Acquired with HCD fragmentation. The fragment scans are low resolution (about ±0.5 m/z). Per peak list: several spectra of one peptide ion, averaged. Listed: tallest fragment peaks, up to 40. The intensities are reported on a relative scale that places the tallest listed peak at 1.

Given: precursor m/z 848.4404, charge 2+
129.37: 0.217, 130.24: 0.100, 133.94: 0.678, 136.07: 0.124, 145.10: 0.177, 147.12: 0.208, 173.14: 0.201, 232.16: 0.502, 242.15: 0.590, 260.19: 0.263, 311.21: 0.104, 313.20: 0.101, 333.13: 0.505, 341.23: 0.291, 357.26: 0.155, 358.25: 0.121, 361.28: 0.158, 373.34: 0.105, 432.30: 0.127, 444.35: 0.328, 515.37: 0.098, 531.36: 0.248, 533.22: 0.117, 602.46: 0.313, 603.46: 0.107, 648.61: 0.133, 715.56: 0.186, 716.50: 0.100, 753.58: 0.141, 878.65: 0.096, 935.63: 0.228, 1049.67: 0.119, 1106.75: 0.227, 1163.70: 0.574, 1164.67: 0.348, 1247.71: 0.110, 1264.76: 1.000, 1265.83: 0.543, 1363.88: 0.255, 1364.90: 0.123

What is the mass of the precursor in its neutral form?
First m/z − 1.00728, then × 2: 1694.866 Da.

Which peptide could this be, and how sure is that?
{"TAC[Carbamidomethyl]VTGGNGYIASALIK": "confident, 99%"}

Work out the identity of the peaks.
ion	m/z
imm(Y)	136.07
a2	145.10
y1	147.12
b2	173.14
y2-H2O	242.15
y2	260.19
b3	333.13
y3	373.34
b4	432.30
y4	444.35
b5-H2O	515.37
y5	531.36
b5	533.22
y6	602.46
y6 isotope	603.46
y7	715.56
y7 isotope	716.50
y15-H2O++	753.58
y8	878.65
y9	935.63
y10	1049.67
y11	1106.75
y12	1163.70
y12 isotope	1164.67
y13-NH3	1247.71
y13	1264.76
y13 isotope	1265.83
y14	1363.88
y14 isotope	1364.90

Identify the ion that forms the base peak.
The ion y13 gives the peak at m/z 1264.76; it corresponds to the last 13 residues (TGGNGYIASALIK), charge 1+.

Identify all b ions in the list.
b2, b3, b4 and b5.